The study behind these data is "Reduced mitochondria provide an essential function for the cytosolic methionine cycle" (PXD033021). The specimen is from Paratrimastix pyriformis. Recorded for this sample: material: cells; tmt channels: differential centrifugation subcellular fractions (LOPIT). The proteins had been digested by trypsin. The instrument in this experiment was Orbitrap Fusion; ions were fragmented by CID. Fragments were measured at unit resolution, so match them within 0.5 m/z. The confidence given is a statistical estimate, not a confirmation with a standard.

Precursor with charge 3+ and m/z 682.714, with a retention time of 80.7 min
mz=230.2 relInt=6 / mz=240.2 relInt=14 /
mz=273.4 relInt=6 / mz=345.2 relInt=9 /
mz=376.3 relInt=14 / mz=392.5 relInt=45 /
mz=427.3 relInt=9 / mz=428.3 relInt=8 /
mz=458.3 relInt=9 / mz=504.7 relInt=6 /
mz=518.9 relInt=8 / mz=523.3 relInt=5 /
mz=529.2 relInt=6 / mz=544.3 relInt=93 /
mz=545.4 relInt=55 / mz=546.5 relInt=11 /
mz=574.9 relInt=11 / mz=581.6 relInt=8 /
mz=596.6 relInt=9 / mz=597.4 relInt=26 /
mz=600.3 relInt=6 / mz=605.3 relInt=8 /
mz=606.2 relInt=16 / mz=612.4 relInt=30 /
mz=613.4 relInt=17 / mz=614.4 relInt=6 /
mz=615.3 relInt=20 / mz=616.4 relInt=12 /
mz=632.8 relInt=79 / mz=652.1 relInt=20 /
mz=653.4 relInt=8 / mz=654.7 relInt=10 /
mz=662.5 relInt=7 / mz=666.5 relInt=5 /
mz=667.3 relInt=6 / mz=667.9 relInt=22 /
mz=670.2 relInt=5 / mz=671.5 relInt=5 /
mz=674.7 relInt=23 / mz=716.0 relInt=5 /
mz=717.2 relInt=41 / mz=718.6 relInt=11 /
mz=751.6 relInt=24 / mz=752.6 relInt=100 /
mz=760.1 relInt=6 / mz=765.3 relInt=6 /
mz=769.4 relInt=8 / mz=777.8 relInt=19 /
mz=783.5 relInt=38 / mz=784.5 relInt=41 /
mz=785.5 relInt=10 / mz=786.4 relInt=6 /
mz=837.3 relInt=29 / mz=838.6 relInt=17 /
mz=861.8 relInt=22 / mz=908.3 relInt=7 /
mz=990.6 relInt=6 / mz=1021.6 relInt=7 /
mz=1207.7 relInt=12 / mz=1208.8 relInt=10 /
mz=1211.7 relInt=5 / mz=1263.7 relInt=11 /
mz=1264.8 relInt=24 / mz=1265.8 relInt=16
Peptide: [TMT6plex]-GEPVPQPEEAPAAPAK[TMT6plex]
P(correct): 0.90
Not ruled out: none
PTMs: a TMT 6/10/11-plex tag on the N-terminus and a TMT 6/10/11-plex tag on K16; Monoisotopic mass: 2045.1199 Da; Intensity explained: 26%; Bond coverage: 6 of 15; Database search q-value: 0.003; From protein: Ribosome biogenesis protein NSA1 (PAPYR_8257, A0ABQ8UCK6); Species: Paratrimastix pyriformis; Precursor neutral mass: 2045.120 Da; Order not shown by the fragments: G1-V4, P5-Q6, P7-A10, P11-A12, P14-A15
Labelled peaks: y(1) +K[TMT6plex] at 376.3; y(3) +PA at 544.3; y(4) +A at 615.3; y(6) +PA at 783.5; y(6)(2+) at 392.5; y(10)(2+) at 605.3; b(4) at 612.4; b(6) +PQ at 837.3; b(10) at 1263.7; b(8)-H2O(2+) at 523.3